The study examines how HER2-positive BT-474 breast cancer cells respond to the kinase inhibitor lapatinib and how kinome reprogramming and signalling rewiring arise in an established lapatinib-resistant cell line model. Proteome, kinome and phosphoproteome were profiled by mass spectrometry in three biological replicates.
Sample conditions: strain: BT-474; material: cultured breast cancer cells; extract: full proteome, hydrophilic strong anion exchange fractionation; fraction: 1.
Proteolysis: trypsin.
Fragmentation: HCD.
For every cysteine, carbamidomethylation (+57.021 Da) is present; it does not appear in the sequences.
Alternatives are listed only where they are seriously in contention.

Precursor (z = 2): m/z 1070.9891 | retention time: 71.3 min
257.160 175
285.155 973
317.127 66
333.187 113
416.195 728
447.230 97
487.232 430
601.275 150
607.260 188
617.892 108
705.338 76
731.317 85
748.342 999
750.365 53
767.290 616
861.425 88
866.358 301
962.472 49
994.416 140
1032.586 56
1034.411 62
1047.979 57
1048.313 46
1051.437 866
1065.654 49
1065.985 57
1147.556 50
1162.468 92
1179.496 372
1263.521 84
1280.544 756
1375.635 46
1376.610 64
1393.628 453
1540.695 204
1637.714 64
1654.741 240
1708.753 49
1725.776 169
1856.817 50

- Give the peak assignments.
  y3 333.187, y4 447.230, y5 607.260, y6 767.290, y7 866.358, y8 994.416, y9 1051.437, y10 1179.496, y11 1280.544, y12 1393.628, y13 1540.695, y14 1654.741, y15 1725.776, y16 1856.817, b3 285.155, b4 416.195, b5 487.232, b6 601.275, b7 748.342, b8 861.425, b9 962.472, b11 1147.556, y9-NH3 1034.411, y10-NH3 1162.468, y11-NH3 1263.521, y12-NH3 1376.610, y14-NH3 1637.714, y15-NH3 1708.753, b7-NH3 731.317, a3 257.160, MAN internal 317.127

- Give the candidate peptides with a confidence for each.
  {"(+43.01)-GALMANFLTQGQVCCNGTR": 0.99}

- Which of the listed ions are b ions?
  b3, b4, b5, b6, b7, b8, b9 and b11.

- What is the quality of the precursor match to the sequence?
  Taking 1070.9879 as the calculated m/z, the error equals +1.1 ppm.

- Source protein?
  4-trimethylaminobutyraldehyde dehydrogenase (ALDH9A1, P49189), residues 275 to 293.